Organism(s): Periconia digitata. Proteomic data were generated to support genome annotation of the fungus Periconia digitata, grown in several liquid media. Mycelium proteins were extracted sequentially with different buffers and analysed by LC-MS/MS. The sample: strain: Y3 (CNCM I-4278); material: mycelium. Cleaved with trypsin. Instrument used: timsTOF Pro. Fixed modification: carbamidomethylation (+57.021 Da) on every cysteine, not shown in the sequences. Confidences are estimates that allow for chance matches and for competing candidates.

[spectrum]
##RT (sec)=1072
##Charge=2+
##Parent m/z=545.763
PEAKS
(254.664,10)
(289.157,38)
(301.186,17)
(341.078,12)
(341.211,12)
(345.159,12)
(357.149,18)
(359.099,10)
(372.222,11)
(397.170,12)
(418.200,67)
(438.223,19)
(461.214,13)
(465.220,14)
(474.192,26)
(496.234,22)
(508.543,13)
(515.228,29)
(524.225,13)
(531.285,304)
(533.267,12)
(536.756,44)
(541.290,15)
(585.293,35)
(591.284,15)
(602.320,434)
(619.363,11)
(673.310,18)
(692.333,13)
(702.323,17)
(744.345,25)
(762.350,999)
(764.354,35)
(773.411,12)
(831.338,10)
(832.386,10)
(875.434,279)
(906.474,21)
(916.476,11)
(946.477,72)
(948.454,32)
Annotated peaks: y2 at 289.157, int ALC at 345.159, y3 at 418.200, y7++ at 438.223, y8-NH3++ at 465.220, y4 at 531.285, parent-H2O++ at 536.756, y5-NH3 at 585.293, y5 at 602.320, y6-H2O at 744.345, y6 at 762.350, y7 at 875.434, y8 at 946.477
Likeliest peptide: GSALCALENR (high)
Theoretical neutral mass: 1089.5237 Da; Intensity explained: 84%; Bonds covered: 7 of 9; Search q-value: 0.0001; Source protein: Elongation factor Tu (PDIGIT_LOCUS14500, A0A9W4UT17); Taxon: Periconia digitata; Precursor neutral mass: 1089.511 Da; Order taken from the database: G1-S2, N9-R10